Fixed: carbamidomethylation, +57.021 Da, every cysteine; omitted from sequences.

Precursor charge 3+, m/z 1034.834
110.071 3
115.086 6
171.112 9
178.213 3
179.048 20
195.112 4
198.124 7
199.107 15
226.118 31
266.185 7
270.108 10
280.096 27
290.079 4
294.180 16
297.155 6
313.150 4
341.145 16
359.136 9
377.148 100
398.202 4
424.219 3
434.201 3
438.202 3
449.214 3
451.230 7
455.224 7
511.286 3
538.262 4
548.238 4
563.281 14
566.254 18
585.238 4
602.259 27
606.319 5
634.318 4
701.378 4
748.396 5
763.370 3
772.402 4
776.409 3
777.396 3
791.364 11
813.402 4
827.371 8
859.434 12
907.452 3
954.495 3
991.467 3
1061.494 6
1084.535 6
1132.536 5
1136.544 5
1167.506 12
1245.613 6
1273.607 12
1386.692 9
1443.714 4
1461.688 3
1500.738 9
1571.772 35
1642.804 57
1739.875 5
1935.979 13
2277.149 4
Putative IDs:
- TPAQLAGHMQTHLGGAAPPVPGDAPQPQPTC | high
Chemical formula: C133H208N40O42S2
Calculated mass: 3101.4811 Da
Matched intensity: 81%
Backbone bonds with an ion: 19 of 30
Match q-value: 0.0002
Measured neutral mass: 3101.480 Da
Fragment assignments:
110.071 3 immonium H
115.086 6 unknown
171.112 9 a2
178.213 3 unknown
179.048 20 y1
195.112 4 int. PP
198.124 7 int. PQ-28
199.107 15 b2
226.118 31 int. PQ
266.185 7 unknown
270.108 10 int. PGD
280.096 27 y2
290.079 4 unknown
294.180 16 int. PPV
297.155 6 int. PAQ
313.150 4 unknown
341.145 16 int. PGDA
359.136 9 y3-18
377.148 100 y3
398.202 4 b4
424.219 3 int. PQPT
434.201 3 unknown
438.202 3 unknown
449.214 3 unknown
451.230 7 int. PQPQ
455.224 7 unknown
511.286 3 b5
538.262 4 unknown
548.238 4 unknown
563.281 14 int. PPVPGD
566.254 18 int. PGDAPQ
585.238 4 y5-17
602.259 27 y5
606.319 5 unknown
634.318 4 unknown
701.378 4 unknown
748.396 5 unknown
763.370 3 unknown
772.402 4 unknown
776.409 3 b8
777.396 3 unknown
791.364 11 unknown
813.402 4 b17-17(2+)
827.371 8 y7
859.434 12 unknown
907.452 3 b9
954.495 3 unknown
991.467 3 unknown
1061.494 6 unknown
1084.535 6 unknown
1132.536 5 unknown
1136.544 5 b11
1167.506 12 y11
1245.613 6 a12
1273.607 12 b12
1386.692 9 b13
1443.714 4 b14
1461.688 3 unknown
1500.738 9 b15
1571.772 35 b16
1642.804 57 b17
1739.875 5 b18
1935.979 13 b20
2277.149 4 unknown

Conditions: Recorded for this sample: material: cells. The digest was prepared with trypsin. What were the spectra measured on? Orbitrap Fusion Lumos.